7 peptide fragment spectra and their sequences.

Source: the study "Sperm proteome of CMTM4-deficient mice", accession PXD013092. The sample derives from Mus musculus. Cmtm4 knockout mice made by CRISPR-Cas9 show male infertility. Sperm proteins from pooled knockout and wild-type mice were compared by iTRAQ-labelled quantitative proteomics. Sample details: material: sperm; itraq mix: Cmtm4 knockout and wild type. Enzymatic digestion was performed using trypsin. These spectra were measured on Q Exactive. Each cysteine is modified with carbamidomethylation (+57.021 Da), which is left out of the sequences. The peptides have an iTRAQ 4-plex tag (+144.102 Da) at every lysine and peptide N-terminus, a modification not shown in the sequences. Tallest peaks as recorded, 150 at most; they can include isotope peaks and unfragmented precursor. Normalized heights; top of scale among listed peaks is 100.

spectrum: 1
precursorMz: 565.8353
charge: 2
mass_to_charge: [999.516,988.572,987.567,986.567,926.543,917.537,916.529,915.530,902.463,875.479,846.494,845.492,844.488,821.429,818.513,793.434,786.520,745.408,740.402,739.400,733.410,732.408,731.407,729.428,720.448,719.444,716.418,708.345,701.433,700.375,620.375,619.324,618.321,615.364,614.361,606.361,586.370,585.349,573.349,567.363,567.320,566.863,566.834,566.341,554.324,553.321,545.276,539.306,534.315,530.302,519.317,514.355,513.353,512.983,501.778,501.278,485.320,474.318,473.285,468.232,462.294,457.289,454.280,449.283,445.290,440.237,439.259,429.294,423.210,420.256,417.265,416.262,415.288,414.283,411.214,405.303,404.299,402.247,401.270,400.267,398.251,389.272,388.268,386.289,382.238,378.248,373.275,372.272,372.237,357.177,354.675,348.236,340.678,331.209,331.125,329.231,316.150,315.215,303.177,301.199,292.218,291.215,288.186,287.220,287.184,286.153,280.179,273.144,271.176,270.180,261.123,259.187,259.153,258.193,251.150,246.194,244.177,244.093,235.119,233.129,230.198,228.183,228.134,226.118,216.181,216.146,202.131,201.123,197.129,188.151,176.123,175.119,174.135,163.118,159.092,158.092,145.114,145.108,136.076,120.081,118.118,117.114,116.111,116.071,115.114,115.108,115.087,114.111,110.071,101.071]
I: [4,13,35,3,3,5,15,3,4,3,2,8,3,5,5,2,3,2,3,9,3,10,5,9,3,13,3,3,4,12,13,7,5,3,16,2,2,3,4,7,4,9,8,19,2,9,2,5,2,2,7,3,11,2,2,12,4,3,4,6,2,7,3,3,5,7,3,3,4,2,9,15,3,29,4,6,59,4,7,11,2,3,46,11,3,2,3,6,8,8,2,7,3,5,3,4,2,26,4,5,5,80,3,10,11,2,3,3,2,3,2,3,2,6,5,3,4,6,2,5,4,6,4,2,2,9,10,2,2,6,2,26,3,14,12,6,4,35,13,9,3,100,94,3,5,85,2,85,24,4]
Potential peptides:
#1 AALLSDQLR	0.90
Formula: C46[13C]3H87N14[15N]O15 | Error: -1.5 ppm | Taxon: Mus musculus
Labelled peaks: 101.071 [imm(Q)], 114.111 [tag reporter], 115.108 [tag reporter], 115.114 [tag reporter], 116.111 [tag reporter], 117.114 [tag reporter], 118.118 [tag reporter M+1], 145.108 [tag ion], 158.092 [y1-17], 175.119 [y1], 176.123 [y1 M+1], 188.151 [a1], 216.146 [b1], 259.187 [a2], 271.176 [y2-17], 287.184 [b2], 288.186 [b2 M+1], 372.272 [a3], 373.275 [a3 M+1], 398.251 [y3-18], 400.267 [b3], 416.262 [y3], 513.353 [b4], 514.355 [b4 M+1], 618.321 [y5], 731.407 [y6], 844.488 [y7], 915.530 [y8]

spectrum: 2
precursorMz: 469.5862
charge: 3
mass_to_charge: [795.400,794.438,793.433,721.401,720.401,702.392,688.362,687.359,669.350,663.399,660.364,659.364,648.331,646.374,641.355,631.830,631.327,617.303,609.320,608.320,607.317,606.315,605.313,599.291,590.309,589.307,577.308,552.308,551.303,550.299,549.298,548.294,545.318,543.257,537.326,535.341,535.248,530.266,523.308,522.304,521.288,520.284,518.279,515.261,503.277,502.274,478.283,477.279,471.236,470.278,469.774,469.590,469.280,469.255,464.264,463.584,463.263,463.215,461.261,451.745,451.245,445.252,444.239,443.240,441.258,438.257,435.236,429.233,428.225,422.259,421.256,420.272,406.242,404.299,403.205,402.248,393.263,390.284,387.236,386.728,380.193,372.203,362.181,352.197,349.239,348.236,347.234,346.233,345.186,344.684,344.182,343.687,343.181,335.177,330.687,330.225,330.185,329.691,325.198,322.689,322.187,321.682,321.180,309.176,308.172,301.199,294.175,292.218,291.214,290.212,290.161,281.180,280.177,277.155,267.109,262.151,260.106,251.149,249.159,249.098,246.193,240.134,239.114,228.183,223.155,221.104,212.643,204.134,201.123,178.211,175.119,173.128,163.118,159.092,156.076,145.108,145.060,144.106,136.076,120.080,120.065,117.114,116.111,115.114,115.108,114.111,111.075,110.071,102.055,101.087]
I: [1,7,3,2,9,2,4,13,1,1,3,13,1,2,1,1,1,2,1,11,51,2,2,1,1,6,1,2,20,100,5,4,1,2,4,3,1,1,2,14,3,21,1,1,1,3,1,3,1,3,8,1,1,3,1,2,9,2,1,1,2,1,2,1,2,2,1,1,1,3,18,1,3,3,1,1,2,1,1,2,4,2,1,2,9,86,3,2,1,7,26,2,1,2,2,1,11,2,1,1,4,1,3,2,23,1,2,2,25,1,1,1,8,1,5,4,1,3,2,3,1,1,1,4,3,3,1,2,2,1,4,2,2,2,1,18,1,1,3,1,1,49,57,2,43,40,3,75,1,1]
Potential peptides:
#1 YLEHLSGDGK	0.99
Formula: C57[13C]6H99N15[15N]2O19 | Error: -5.5 ppm | Taxon: Mus musculus
Labelled peaks: 102.055 [imm(E)], 110.071 [imm(H)], 111.075 [imm(H) M+1], 114.111 [tag reporter], 115.108 [tag reporter], 115.114 [tag reporter], 116.111 [tag reporter], 117.114 [tag reporter], 136.076 [imm(Y)], 145.060 [internal SG], 145.108 [tag ion], 173.128 [internal LS-28], 201.123 [internal LS], 223.155 [internal HL-28], 239.114 [internal EH-28], 249.098 [internal EH-18], 251.149 [internal HL], 267.109 [internal EH], 280.177 [a1], 281.180 [a1 M+1], 291.214 [y1], 292.218 [y1 M+1], 308.172 [b1], 309.176 [b1 M+1], 330.225 [y2-18], 335.177 [b4-18^2+], 344.182 [b4^2+], 344.684 [b4^2+ M+1], 345.186 [b4^2+ M+2], 348.236 [y2], 349.239 [y2 M+1], 362.181 [internal LEH-18], 380.193 [internal LEH], 393.263 [a2], 421.256 [b2], 422.259 [b2 M+1], 429.233 [y7^2+], 435.236 [b6-18^2+], 444.239 [b6^2+], 445.252 [y3-18], 463.263 [y3], 463.584 [precursor-18^3+], 464.264 [y3 M+1], 469.590 [precursor^3+], 502.274 [y4-18], 503.277 [y4-18 M+1], 520.284 [y4], 521.288 [y4 M+1], 522.304 [a3], 523.308 [a3 M+1], 530.266 [b8^2+], 550.299 [b3], 551.303 [b3 M+1], 552.308 [b3 M+2], 589.307 [y5-18], 590.309 [y5-18 M+1], 607.317 [y5], 608.320 [y5 M+1], 609.320 [y5 M+2], 659.364 [a4], 660.364 [a4 M+1], 669.350 [b4-18], 687.359 [b4], 688.362 [b4 M+1], 702.392 [y6-18], 720.401 [y6], 721.401 [y6 M+1]

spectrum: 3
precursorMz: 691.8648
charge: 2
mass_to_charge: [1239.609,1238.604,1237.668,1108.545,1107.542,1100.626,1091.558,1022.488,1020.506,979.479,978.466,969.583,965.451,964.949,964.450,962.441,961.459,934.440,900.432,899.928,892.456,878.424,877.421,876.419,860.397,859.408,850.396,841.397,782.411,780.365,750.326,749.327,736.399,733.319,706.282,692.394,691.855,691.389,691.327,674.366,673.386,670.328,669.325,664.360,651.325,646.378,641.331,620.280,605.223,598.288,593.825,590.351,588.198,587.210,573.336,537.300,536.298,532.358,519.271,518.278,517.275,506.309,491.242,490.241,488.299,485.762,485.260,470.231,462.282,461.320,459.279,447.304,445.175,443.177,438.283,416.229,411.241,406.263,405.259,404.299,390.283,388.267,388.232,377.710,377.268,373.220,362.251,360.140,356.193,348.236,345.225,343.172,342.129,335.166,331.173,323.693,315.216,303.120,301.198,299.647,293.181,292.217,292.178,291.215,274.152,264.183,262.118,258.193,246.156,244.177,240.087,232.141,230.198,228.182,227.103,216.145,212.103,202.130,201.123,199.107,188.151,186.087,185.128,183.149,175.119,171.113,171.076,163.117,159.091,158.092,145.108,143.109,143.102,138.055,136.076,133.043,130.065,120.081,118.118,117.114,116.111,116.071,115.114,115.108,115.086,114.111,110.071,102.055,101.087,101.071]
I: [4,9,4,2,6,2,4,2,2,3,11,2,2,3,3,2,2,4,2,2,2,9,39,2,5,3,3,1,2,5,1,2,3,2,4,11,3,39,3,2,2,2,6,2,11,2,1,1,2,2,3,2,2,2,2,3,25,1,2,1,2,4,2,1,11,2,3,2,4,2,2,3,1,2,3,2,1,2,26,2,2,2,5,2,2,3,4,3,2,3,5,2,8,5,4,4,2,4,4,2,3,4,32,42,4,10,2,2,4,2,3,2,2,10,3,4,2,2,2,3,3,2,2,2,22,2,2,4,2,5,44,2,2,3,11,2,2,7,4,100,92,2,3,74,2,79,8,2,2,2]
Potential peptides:
#1 FITPEDMNK	0.99
Formula: C56[13C]6H99N13[15N]2O18S | Error: -0.3 ppm | Taxon: Mus musculus
Labelled peaks: 102.055 [imm(E)], 114.111 [tag reporter], 115.108 [tag reporter], 115.114 [tag reporter], 116.111 [tag reporter], 117.114 [tag reporter], 118.118 [tag reporter M+1], 120.081 [imm(F)], 145.108 [tag ion], 171.113 [internal TP-28], 199.107 [internal TP], 227.103 [internal PE], 264.183 [a1], 291.215 [y1], 292.178 [b1], 292.217 [y1 M+1], 293.181 [b1 M+1], 342.129 [internal PED], 377.268 [a2], 388.232 [y2-17], 405.259 [b2], 406.263 [b2 M+1], 443.177 [internal TPED], 488.299 [b3-18], 506.309 [b3], 519.271 [y3-17], 536.298 [y3], 537.300 [y3 M+1], 587.210 [internal PEDMN], 651.325 [y4], 780.365 [y5], 859.408 [y6-18], 860.397 [y6-17], 877.421 [y6], 878.424 [y6 M+1], 978.466 [b7], 1091.558 [y8]

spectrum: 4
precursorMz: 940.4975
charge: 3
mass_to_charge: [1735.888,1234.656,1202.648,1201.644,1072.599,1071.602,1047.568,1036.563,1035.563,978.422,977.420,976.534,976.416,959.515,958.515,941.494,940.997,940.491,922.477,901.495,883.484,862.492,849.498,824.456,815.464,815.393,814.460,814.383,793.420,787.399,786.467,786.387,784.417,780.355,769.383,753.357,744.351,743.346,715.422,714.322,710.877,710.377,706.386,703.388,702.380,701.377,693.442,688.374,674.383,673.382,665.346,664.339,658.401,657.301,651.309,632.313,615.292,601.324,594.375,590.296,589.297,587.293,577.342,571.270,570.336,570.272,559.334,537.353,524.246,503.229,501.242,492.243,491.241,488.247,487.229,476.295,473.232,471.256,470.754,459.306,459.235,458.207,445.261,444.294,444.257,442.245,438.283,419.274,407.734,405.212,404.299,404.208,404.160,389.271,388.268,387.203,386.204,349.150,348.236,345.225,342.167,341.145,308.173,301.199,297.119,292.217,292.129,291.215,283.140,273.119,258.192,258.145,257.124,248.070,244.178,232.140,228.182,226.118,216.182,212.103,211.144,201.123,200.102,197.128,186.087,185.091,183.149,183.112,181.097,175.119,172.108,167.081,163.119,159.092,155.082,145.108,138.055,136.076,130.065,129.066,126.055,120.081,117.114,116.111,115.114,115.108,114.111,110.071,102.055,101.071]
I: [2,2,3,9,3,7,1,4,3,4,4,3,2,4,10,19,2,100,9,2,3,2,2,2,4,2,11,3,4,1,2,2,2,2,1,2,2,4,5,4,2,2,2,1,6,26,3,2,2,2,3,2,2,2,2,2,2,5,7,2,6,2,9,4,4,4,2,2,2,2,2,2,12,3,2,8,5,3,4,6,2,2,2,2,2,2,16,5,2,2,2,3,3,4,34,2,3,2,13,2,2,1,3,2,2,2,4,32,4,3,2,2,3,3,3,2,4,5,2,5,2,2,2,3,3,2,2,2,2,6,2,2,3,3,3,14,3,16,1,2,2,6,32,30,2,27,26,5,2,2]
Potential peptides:
#1 VCSPIISGLYQGAGAPGAGGFGAQAPK	0.99
Formula: C120[13C]6H199N33[15N]2O36S | Error: +1.0 ppm
Labelled peaks: 101.071 [imm(Q)], 114.111 [tag reporter], 115.108 [tag reporter], 115.114 [tag reporter], 116.111 [tag reporter], 117.114 [tag reporter], 120.081 [imm(F)], 129.066 [internal GA], 136.076 [imm(Y)], 145.108 [tag ion], 155.082 [internal PG], 167.081 [internal SP-18], 172.108 [internal AQ-28], 183.112 [internal IS-18], 183.149 [internal PI-28], 185.091 [internal SP], 186.087 [internal QG], 200.102 [internal AQ], 201.123 [internal IS], 211.144 [internal PI], 216.182 [a1], 226.118 [internal GAP], 244.178 [b1], 248.070 [internal CS], 257.124 [internal QGA], 258.145 [internal ISG], 283.140 [internal GAPG], 291.215 [y1], 292.129 [internal YQ], 292.217 [y1 M+1], 349.150 [internal YQG], 388.268 [y2], 389.271 [y2 M+1], 404.208 [b2], 405.212 [internal LYQ], 458.207 [internal CSPI], 459.306 [y3], 473.232 [b3-18], 487.229 [internal PGAGGF], 491.241 [b3], 492.243 [b3 M+1], 570.336 [y4-17], 601.324 [y12^2+], 658.401 [y5], 673.382 [a5], 674.383 [a5 M+1], 701.377 [b5], 702.380 [b5 M+1], 703.388 [b5 M+2], 715.422 [y6], 786.467 [a6], 793.420 [y17^2+], 814.460 [b6], 815.464 [b6 M+1], 862.492 [y7], 883.484 [b7-18], 901.495 [b7], 940.491 [precursor^3+], 958.515 [b8], 959.515 [b8 M+1], 976.534 [y9], 1047.568 [y10], 1071.602 [b9], 1072.599 [b9 M+1], 1201.644 [y12], 1202.648 [y12 M+1], 1234.656 [b10]

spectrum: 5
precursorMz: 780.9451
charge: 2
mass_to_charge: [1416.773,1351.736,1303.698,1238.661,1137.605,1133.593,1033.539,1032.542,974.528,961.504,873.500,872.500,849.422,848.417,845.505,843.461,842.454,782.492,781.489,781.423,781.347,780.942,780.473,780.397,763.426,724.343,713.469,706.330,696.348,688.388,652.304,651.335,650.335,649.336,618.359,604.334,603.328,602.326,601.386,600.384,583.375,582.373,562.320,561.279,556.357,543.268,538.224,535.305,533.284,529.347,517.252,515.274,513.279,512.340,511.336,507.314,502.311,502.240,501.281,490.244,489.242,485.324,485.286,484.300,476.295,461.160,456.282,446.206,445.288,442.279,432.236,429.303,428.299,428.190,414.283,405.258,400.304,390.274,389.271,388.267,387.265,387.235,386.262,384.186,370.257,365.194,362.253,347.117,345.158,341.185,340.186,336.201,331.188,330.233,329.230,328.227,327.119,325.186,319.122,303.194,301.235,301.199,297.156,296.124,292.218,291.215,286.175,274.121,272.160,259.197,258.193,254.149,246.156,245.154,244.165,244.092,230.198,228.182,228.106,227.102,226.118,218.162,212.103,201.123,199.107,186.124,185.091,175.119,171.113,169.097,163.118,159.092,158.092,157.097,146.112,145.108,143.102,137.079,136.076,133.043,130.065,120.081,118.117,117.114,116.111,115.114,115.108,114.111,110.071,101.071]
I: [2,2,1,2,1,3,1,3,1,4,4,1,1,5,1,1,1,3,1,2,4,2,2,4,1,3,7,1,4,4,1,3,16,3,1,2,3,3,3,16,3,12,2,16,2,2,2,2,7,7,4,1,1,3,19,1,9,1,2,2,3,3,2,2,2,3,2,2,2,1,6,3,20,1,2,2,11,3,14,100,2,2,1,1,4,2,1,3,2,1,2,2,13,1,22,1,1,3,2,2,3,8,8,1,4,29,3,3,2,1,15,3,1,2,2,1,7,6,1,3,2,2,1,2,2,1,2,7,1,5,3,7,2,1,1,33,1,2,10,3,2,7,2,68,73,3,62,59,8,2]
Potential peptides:
#1 LAVTALCWNPK	0.99
Formula: C66[13C]6H117N17[15N]2O17S | Error: +1.2 ppm | Taxon: Mus musculus
Labelled peaks: 114.111 [tag reporter], 115.108 [tag reporter], 115.114 [tag reporter], 116.111 [tag reporter], 117.114 [tag reporter], 118.117 [tag reporter M+1], 133.043 [imm(C(cam))], 145.108 [tag ion], 146.112 [tag ion M+1], 159.092 [imm(W)], 171.113 [internal AV], 201.123 [internal VT], 212.103 [internal NP], 230.198 [a1], 254.149 [internal AVT-18], 258.193 [b1], 259.197 [b1 M+1], 272.160 [internal AVT], 274.121 [internal LC], 286.175 [internal TAL], 291.215 [y1], 292.218 [y1 M+1], 301.235 [a2], 319.122 [internal CW-28], 329.230 [b2], 330.233 [b2 M+1], 345.158 [internal ALC], 347.117 [internal CW], 370.257 [y2-18], 388.267 [y2], 389.271 [y2 M+1], 390.274 [y2 M+2], 400.304 [a3], 428.299 [b3], 429.303 [b3 M+1], 446.206 [internal TALC], 461.160 [internal CWN], 484.300 [y3-18], 485.286 [y3-17], 502.311 [y3], 511.336 [b4-18], 512.340 [b4-18 M+1], 529.347 [b4], 582.373 [b5-18], 583.375 [b5-18 M+1], 600.384 [b5], 601.386 [b5 M+1], 688.388 [y4], 713.469 [b6], 780.942 [precursor^2+], 845.505 [a7], 848.417 [y5], 849.422 [y5 M+1], 873.500 [b7], 961.504 [y6], 1032.542 [y7], 1033.539 [y7 M+1], 1133.593 [y8], 1303.698 [y10]

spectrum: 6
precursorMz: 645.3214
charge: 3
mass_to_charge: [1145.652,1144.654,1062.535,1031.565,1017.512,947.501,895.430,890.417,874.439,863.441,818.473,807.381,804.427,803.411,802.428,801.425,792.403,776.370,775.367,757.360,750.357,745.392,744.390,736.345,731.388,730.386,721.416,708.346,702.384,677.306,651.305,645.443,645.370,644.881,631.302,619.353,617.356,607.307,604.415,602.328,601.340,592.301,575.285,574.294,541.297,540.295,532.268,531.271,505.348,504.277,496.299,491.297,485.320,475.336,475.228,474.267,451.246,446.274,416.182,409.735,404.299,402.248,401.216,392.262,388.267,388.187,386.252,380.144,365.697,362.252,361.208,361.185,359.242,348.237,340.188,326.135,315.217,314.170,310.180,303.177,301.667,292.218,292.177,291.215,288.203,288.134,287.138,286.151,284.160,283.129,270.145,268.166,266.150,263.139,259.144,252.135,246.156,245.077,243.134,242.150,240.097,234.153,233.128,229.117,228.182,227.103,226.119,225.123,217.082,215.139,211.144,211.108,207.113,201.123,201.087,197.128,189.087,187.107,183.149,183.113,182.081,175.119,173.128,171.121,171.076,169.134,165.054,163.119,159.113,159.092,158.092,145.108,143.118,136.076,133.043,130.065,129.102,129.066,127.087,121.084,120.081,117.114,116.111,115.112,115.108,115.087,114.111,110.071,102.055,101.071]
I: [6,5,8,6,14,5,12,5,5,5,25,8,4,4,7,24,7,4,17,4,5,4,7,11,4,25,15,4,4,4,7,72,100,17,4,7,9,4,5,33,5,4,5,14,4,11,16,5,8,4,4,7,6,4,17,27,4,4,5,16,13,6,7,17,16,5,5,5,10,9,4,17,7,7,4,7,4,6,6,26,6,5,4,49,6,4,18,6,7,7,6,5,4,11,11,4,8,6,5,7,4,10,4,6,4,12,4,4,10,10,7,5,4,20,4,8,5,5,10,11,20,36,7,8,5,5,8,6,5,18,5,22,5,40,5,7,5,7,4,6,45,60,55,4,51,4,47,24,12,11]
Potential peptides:
#1 SELQQAFSVTSLTDTY	0.90
Formula: C82[13C]3H132N19[15N]O31 | Error: -0.8 ppm | Taxon: Mus musculus
Labelled peaks: 101.071 [imm(Q)], 102.055 [imm(E)], 114.111 [tag reporter], 115.108 [tag reporter], 115.112 [tag reporter], 116.111 [tag reporter], 117.114 [tag reporter], 120.081 [imm(F)], 121.084 [imm(F) M+1], 136.076 [imm(Y)], 145.108 [tag ion], 182.081 [y1], 283.129 [y2], 361.185 [b2], 380.144 [y3-18], 446.274 [a3], 474.267 [b3], 475.228 [internal QQAF], 602.328 [b4], 730.386 [b5], 731.388 [b5 M+1], 801.425 [b6], 802.428 [b6 M+1], 1017.512 [b8-18]

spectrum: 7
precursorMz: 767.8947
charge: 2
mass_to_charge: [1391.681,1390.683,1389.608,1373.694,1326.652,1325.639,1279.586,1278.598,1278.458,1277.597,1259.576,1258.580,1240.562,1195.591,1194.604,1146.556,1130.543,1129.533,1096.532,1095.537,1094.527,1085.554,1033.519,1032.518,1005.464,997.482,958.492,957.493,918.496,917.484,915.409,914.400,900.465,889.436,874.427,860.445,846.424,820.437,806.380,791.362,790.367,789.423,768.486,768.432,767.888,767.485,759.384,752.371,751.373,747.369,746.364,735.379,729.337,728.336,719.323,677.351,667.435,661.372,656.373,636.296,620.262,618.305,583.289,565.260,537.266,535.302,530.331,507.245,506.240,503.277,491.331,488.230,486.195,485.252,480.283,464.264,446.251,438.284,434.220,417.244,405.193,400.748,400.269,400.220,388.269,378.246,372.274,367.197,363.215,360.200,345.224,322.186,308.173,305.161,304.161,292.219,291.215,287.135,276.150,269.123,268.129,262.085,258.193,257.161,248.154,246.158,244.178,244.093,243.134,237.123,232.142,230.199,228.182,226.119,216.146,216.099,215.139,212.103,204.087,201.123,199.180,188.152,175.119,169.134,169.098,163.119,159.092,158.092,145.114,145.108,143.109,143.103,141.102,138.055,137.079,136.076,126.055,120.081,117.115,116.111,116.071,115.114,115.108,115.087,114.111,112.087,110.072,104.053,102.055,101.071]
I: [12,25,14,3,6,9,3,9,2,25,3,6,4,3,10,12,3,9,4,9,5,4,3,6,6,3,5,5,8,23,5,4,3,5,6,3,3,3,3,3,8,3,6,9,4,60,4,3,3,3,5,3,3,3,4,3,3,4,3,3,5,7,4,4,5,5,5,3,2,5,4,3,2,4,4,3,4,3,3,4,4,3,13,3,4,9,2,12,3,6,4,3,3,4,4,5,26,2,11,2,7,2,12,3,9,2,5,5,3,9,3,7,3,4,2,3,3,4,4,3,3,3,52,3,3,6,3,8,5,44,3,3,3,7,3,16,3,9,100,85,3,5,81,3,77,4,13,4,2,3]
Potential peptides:
#1 IMNDQQMLLER	0.99
Formula: C61[13C]3H111N18[15N]O20S2 | Error: -1.1 ppm | Taxon: Mus musculus
Labelled peaks: 101.071 [imm(Q)], 102.055 [imm(E)], 104.053 [imm(M)], 112.087 [imm(R-17)], 114.111 [tag reporter], 115.108 [tag reporter], 115.114 [tag reporter], 116.111 [tag reporter], 117.115 [tag reporter], 145.108 [tag ion], 158.092 [y1-17], 175.119 [y1], 230.199 [a1], 258.193 [b1], 287.135 [y2-17], 304.161 [y2], 322.186 [y5-18^2+], 400.220 [y3-17], 417.244 [y3], 486.195 [internal NDQQ], 503.277 [b3], 530.331 [y4], 618.305 [b4], 661.372 [y5], 746.364 [b5], 747.369 [b5 M+1], 759.384 [precursor-17^2+], 789.423 [y6], 846.424 [a6], 874.427 [b6], 900.465 [y7-17], 917.484 [y7], 1005.464 [b7], 1032.518 [y8], 1033.519 [y8 M+1], 1129.533 [y9-17], 1130.543 [y9-17 M+1], 1146.556 [y9], 1277.597 [y10], 1278.598 [y10 M+1]